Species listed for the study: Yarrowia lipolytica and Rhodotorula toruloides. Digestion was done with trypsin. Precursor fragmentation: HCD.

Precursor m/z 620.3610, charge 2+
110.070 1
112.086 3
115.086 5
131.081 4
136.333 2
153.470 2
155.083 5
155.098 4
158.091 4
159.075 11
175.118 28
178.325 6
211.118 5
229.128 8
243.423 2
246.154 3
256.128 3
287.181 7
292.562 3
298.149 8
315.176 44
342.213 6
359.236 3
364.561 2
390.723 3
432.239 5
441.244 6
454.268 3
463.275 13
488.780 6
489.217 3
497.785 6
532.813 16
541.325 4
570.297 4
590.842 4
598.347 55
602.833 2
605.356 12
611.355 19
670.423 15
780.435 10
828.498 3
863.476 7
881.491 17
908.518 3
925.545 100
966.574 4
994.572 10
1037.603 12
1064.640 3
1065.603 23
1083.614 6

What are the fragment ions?
175.12 y1; 246.15 y2; 359.24 y3; 670.42 y6; 828.50 y8; 925.55 y9; 463.28 y9++; 541.33 y10++; 159.08 b2; 315.18 b3; 570.30 b6; 780.44 b8; 390.72 b8++; 881.49 b9; 441.24 b9++; 994.57 b10; 497.79 b10++; 1065.60 b11; 158.09 y1-NH3; 229.13 y2-NH3; 342.21 y3-NH3; 908.52 y9-NH3; 454.27 y9-H2O++; 532.81 y10-NH3++; 298.15 b3-NH3; 863.48 b9-H2O; 432.24 b9-H2O++; 488.78 b10-H2O++; 131.08 a2; 287.18 a3; 966.57 a10; 1037.60 a11; 611.36 precursor-H2O++; 256.13 internal PGT; 112.09 Imm-R-NH3

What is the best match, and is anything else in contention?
{"SARPGTPLTLAR": "secure"}

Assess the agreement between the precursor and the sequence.
-1.7 ppm, based on a calculated m/z of 620.3620.

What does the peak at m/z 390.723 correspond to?
The ion b8++ gives the peak at m/z 390.723; it corresponds to the first 8 residues (SARPGTPL), charge 2+.